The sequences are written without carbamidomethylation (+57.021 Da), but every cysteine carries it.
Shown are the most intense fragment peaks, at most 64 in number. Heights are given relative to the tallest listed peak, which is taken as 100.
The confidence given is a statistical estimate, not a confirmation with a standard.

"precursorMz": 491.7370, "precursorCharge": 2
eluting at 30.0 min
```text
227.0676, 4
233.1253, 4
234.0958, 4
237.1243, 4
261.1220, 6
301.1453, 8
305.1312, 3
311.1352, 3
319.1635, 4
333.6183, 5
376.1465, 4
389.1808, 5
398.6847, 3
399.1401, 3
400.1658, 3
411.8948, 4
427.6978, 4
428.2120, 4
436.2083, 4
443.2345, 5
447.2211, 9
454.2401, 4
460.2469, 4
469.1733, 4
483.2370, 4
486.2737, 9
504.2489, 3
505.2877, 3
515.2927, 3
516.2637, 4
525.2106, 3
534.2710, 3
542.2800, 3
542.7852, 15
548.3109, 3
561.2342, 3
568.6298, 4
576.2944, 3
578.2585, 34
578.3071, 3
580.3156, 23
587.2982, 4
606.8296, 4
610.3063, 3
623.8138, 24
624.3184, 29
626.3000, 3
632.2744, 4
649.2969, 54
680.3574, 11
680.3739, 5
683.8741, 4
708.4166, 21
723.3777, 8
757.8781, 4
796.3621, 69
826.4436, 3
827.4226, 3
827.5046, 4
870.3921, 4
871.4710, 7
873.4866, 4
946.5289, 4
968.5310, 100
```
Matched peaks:
301.1453 → y3-H2O
319.1635 → y3
398.6847 → y7++
447.2211 → y4
561.2342 → y5-NH3
578.2585 → y5
632.2744 → y6-NH3
649.2969 → y6
796.3621 → y7
Leading candidate: SVFAMQDGK
Certainty: 0.99
Modifications: none | Chemical formula: C42H67N11O14S | Explained intensity: 31% | Backbone bonds with an ion: 5 of 8 | Neutral mass: 981.459 Da | Stretches of unproven order: S1-V2, D7-K9

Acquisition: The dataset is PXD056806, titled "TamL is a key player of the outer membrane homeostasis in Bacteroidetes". organism=Flavobacterium johnsoniae. Digestion enzyme: trypsin. Analysis was carried out on timsTOF Pro.